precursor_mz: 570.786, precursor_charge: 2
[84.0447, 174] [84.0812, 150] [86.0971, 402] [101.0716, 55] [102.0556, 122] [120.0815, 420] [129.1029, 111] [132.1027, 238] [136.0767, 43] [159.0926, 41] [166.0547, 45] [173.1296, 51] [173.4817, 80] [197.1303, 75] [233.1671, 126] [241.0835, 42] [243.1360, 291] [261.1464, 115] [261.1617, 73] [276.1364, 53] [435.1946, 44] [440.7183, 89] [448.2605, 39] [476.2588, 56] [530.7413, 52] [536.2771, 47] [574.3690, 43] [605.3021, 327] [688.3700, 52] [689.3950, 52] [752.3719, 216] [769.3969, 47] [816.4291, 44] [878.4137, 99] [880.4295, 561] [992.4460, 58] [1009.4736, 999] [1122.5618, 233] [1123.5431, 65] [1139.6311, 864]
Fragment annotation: y1 +L = 132.1027, y2 +E = 261.1464, y4 +FQ = 536.2771, b4 = 476.2588, b5 +E = 605.3021, b6 +F = 752.3719, b7 +Q = 880.4295, b7(2+) = 440.7183, b8 +E = 1009.4736, y2-H2O = 243.1360, b6-CH4SO = 688.3700, b7-CH4SO = 816.4291, b8-NH3 = 992.4460, a4 = 448.2605, FQ internal = 276.1364, imm E-H2O = 84.0447, imm K-NH3 = 84.0812, imm L/I = 86.0971, imm Q = 101.0716, imm E = 102.0556, imm F = 120.0815
ID: KSM(+15.99)LEFQEL - 99%
Formula: C50H81N11O17S
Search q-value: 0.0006
Species: Homo sapiens
Order not fixed by the main ion series: K1-L4

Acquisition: The sample derives from Homo sapiens. Experimental condition: run type: fraction series; strain: SK-N-MC expressing HLA-A*02:01; material: cells; health: Ewing sarcoma; treatment: untreated; extract: HLA class I peptides (bb7.2 immunoprecipitation); fraction: 6. Digestion protocol: none (no protease). Acquisition was done on Orbitrap Fusion.